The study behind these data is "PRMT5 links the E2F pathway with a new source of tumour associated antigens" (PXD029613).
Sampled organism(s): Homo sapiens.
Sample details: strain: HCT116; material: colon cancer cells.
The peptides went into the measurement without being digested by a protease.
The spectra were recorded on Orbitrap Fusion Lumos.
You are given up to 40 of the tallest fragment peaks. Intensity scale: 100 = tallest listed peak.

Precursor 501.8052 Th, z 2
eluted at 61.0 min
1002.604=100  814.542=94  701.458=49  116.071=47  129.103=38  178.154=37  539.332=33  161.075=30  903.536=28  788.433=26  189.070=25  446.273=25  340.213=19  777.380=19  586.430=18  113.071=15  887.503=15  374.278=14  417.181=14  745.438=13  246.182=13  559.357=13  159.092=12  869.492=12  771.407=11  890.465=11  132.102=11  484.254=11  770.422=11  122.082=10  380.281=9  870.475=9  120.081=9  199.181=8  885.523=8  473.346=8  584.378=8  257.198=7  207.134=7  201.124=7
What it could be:
  GMLDLVKKV: high, 99%
Mods: none; Elemental formula: C45H83N11O12S; Calculated mass: 1001.5943 Da; Mass error: +1.5 ppm; Matched intensity: 44%; Bonds covered: 7 of 8; Protein's organism: Homo sapiens; Observed mass: 1001.596 Da; Stretches of unproven order: G1-M2
Fragment assignments:
161.08 → a2
189.07 → b2
246.18 → y2
374.28 → y3
417.18 → b4
473.35 → y4
586.43 → y5
701.46 → y6
814.54 → y7
885.52 → b8
1002.60 → prec